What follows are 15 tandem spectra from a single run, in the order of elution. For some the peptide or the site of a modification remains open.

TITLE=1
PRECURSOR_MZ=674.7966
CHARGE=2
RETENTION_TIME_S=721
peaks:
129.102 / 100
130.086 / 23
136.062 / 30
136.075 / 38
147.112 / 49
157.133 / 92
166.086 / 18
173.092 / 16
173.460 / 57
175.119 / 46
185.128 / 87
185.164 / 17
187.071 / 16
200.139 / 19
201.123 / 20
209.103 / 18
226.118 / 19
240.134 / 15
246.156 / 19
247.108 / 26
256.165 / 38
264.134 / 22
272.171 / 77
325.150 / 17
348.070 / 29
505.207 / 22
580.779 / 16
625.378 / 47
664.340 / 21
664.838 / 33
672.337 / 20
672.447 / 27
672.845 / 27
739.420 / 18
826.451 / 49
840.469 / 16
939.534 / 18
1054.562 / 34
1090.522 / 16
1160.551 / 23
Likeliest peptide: unassigned

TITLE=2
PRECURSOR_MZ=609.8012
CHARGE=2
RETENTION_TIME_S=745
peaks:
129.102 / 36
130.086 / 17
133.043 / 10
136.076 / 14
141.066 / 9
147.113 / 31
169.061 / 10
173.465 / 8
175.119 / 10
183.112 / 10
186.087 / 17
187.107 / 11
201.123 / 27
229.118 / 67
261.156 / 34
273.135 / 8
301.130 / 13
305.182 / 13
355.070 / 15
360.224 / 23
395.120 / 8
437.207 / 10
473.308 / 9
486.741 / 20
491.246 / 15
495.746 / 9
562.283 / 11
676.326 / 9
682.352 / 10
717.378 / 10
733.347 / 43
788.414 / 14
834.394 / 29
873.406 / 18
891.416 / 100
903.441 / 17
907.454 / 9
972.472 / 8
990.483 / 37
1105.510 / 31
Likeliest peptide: ANQDADEIVNK selected as M+2 (0.90)
Elemental formula: C49H81N15O21; Bond coverage: 8 of 10
Assignments:
147.113  y(1)
261.156  y(2)
360.224  y(3)
473.308  y(4)
717.378  y(6)
788.414  y(7)
903.441  y(8)
186.087  b(2)
129.102  y(1)-18
130.086  y(1)-17
169.061  b(2)-17

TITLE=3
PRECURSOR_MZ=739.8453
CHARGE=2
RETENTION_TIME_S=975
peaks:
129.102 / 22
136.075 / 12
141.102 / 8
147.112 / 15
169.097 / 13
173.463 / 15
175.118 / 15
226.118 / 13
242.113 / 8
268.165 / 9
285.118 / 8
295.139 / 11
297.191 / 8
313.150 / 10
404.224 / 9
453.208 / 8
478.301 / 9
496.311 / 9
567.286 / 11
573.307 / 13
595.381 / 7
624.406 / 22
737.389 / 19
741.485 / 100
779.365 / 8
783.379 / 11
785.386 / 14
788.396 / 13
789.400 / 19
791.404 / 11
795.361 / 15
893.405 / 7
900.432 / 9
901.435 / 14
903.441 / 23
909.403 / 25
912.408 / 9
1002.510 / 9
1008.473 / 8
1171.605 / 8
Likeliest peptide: ASSGPAVNP[+15.9949]DYGATR (0.40); or other (0.60)
Assignments:
175.118  y(1)
404.224  y(4)
567.286  y(5)
795.361  y(7)
909.403  y(8)
1008.473  y(9)
912.408  b(10)
285.118  b(4)-18
453.208  b(6)-18
779.365  b(9)-18
226.118  internal GPA
242.113  internal SGP
268.165  internal PAV
313.150  internal SGPA
136.075  Imm-Y

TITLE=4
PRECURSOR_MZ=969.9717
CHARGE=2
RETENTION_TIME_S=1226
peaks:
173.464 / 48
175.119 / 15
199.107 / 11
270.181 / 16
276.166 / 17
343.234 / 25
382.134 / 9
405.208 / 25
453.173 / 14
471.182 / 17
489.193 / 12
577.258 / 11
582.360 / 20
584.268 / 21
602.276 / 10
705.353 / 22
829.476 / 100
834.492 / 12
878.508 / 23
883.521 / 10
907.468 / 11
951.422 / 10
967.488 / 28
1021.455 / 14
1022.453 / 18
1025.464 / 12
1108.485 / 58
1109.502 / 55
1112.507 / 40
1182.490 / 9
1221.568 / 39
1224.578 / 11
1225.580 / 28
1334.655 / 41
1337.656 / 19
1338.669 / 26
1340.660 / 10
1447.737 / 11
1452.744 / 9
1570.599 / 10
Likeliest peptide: ADNSTILLSSNDKGDETR selected as M+3 (0.99)
Elemental formula: C77H130N24O34; Bond coverage: 10 of 17
Assignments:
175.119  y(1)
276.166  y(2)
405.208  y(3)
577.258  y(5)
705.353  y(6)
1021.455  y(9)
1108.485  y(10)
1221.568  y(11)
1334.655  y(12)
1447.737  y(13)
489.193  b(5)
602.276  b(6)
471.182  b(5)-18
584.268  b(6)-18
1022.453  y(9) isotope

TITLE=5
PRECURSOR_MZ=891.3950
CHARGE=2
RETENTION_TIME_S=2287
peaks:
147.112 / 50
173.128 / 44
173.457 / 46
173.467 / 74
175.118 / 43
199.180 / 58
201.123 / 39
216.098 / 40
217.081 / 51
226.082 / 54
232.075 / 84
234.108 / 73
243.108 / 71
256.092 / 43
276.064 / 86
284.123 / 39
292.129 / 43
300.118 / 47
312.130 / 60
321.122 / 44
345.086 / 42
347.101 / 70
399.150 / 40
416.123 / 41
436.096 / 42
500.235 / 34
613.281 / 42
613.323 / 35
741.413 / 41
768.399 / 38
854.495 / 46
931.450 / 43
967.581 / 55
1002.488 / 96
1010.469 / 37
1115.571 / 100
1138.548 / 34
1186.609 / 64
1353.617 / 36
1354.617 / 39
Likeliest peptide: AGYKPGEDIAIAC[+57.0215]DC[+57.0215]AA (0.90)
Elemental formula: C74H116N20O27S2; Precursor mass error: -0.3 ppm; Bond coverage: 6 of 16; Specificity: one end was not made by the enzyme
Assignments:
321.122  y(3)
292.129  b(3)
931.450  b(9)
1002.488  b(10)
1115.571  b(11)
1186.609  b(12)

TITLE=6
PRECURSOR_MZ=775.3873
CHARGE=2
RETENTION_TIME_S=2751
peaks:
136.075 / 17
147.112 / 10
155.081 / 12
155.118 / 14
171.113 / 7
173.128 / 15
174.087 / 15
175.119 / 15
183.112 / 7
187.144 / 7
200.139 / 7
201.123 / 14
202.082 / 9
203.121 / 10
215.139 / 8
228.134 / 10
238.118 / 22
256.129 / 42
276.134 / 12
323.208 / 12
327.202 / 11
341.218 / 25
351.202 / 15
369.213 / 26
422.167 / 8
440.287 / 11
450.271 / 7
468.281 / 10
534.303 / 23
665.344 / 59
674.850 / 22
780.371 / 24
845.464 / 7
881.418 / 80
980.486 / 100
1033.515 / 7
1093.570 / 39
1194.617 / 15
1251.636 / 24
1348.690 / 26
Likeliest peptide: TVMENQGAALMGIGR selected as M+2 (0.40); or other (0.60)
Assignments:
175.119  y(1)
845.464  y(9)
201.123  b(2)
183.112  b(2)-18
173.128  a(2)

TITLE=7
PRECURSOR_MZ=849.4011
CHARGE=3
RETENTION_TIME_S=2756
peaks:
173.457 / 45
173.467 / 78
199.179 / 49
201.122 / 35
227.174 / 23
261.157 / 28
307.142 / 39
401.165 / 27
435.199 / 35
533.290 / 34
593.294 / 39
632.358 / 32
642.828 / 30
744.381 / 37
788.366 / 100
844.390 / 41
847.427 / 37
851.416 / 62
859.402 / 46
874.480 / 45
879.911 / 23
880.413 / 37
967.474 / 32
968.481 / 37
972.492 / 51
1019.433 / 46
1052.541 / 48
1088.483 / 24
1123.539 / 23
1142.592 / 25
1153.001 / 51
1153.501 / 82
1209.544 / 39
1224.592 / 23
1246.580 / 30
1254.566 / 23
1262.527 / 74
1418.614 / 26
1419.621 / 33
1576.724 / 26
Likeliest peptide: EIKDISGFTHGVGWC[+57.0215]APQQGAC[+57.0215]K (0.70); or KIEDISGFTHGVGWC[+57.0215]APQQGAC[+57.0215]K (0.20)
The evidence is split between these peptides.
Assignments, taking the likeliest candidate:
307.142  y(2)
435.199  y(4)
788.366  y(7)
859.402  y(8)
1019.433  y(9)
1262.527  y(11)
1418.614  y(13)
1088.483  y(20)^2+
593.294  b(11)^2+
642.828  b(12)^2+
844.390  b(15)^2+
879.911  b(16)^2+
880.413  b(16)^2+ isotope
1419.621  y(13) isotope

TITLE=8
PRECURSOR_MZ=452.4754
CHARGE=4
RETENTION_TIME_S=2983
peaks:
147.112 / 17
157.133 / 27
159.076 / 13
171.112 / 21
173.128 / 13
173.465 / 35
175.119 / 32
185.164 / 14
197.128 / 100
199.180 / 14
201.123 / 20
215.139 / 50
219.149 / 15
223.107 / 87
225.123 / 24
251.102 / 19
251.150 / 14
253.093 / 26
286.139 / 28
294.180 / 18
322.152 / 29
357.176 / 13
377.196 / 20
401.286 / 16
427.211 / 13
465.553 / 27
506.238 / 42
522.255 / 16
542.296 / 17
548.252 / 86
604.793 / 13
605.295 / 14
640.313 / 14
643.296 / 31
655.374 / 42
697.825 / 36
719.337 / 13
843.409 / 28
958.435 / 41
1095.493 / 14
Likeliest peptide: ALN[+0.9840]LDAIHDTVHEMAR (0.90)
Elemental formula: C76H123N23O26S; Precursor mass error: -0.3 ppm; Bond coverage: 10 of 15
Assignments:
175.119  y(1)
377.196  y(3)
506.238  y(4)
643.296  y(5)
322.152  y(5)^2+
843.409  y(7)
958.435  y(8)
1095.493  y(9)
548.252  y(9)^2+
604.793  y(10)^2+
640.313  y(11)^2+
427.211  y(11)^3+
697.825  y(12)^2+
465.553  y(12)^3+
157.133  a(2)
173.128  internal TV-28
201.123  internal TV
251.150  internal IH
253.093  internal HD
605.295  y(10)^2+ isotope

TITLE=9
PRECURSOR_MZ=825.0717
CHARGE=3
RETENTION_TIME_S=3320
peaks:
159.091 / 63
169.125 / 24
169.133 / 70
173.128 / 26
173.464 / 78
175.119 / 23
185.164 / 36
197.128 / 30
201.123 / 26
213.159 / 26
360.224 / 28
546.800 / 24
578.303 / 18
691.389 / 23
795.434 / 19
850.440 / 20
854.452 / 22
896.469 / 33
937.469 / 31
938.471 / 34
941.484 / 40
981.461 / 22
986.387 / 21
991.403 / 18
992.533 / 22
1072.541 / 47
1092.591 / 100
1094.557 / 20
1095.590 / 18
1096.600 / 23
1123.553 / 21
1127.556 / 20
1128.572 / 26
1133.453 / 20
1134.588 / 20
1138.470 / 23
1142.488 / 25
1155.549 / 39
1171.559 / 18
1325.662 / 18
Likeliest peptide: ASAQLLDKDSFNNFDNLQFQR selected as M+2 (0.60); or RNGLPNPTHFTDDGISGTRFDR (0.10); or other (0.30)
The evidence is split between these peptides.
Assignments, taking the likeliest candidate:
175.119  y(1)
578.303  y(4)
691.389  y(5)

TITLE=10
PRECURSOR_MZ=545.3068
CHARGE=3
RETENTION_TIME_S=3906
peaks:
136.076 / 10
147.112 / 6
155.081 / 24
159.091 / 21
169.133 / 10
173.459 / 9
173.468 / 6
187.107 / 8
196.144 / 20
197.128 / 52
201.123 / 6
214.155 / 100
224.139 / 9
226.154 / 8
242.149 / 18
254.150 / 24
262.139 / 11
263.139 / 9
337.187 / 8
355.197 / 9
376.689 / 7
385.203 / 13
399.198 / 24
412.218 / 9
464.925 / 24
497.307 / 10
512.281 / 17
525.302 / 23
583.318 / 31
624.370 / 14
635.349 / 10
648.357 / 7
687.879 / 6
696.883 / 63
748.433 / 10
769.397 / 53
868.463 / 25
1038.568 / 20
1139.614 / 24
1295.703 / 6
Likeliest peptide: unidentified

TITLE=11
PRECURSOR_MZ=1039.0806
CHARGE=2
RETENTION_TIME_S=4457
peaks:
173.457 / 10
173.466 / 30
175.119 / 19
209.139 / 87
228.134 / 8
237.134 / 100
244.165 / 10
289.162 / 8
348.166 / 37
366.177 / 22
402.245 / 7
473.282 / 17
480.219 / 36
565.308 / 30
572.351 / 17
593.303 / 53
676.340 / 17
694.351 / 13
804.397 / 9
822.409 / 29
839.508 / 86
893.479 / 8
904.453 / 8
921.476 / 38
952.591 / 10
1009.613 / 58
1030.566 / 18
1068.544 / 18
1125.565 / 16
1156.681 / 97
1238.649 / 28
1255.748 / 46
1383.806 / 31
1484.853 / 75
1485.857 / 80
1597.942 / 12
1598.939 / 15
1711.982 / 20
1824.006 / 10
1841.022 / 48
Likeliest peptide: unassigned

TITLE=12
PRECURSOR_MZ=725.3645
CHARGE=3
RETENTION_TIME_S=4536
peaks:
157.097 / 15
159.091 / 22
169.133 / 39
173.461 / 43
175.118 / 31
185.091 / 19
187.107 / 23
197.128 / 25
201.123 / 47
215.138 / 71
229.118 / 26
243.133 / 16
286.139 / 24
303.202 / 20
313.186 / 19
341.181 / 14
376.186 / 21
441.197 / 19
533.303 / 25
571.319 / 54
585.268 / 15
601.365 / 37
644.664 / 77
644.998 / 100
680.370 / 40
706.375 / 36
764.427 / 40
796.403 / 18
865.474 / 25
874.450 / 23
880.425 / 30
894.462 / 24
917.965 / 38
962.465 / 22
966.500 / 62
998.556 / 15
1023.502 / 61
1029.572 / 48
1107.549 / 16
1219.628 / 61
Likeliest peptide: ADIDYAWVEAATTYGQIGVK selected as M+3 (0.60); or other (0.40)
Assignments:
303.202  y(3)
601.365  y(6)
764.427  y(7)
865.474  y(8)
1219.628  y(12)-18
159.091  Imm-W

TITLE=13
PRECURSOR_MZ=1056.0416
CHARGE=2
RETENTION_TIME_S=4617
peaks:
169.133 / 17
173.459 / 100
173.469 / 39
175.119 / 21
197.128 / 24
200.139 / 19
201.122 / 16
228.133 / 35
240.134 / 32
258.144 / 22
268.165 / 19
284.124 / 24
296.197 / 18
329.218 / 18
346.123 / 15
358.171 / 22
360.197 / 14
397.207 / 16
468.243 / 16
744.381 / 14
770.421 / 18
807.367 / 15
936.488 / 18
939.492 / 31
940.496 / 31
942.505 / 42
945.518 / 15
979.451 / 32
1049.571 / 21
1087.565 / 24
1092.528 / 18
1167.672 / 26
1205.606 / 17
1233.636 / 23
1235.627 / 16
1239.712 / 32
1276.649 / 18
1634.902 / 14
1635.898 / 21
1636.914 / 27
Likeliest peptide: TEDVYLLAILTAAQANM[+15.9949]EK selected as M+1 (0.90)
Elemental formula: C92H152N22O32S; Bond coverage: 7 of 18
Assignments:
807.367  y(7)
979.451  y(9)
1092.528  y(10)
1205.606  y(11)
1276.649  y(12)
940.496  y(17)^2+
346.123  b(3)
258.144  y(2)-18

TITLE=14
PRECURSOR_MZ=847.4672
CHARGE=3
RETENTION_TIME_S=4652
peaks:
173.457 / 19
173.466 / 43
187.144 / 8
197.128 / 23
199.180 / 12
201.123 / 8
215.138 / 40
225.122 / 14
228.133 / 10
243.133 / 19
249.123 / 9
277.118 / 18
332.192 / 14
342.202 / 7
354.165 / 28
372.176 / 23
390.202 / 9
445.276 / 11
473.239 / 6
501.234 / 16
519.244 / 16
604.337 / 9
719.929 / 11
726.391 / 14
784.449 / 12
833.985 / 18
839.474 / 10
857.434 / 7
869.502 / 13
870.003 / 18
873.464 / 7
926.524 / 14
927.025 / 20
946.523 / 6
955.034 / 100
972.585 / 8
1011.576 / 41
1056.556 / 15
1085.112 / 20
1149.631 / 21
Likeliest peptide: unknown

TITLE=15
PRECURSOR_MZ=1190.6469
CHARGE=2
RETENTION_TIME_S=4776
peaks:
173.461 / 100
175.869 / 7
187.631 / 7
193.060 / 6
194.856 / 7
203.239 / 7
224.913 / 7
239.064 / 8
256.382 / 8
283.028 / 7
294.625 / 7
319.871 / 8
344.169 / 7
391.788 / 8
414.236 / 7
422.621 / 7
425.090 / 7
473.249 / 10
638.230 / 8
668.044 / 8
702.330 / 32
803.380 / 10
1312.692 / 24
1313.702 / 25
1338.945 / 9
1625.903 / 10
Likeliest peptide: AVEDNLLLSLPSVILTPEEEAK (0.60); or other (0.40)
Assignments:
702.330  y(6)
803.380  y(7)
1312.692  y(12)
1625.903  y(15)
1313.702  y(12) isotope

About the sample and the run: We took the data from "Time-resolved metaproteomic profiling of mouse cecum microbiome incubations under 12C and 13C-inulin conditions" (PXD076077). Proteins were digested with trypsin. Recorded with HCD fragmentation (instrument: Orbitrap Fusion).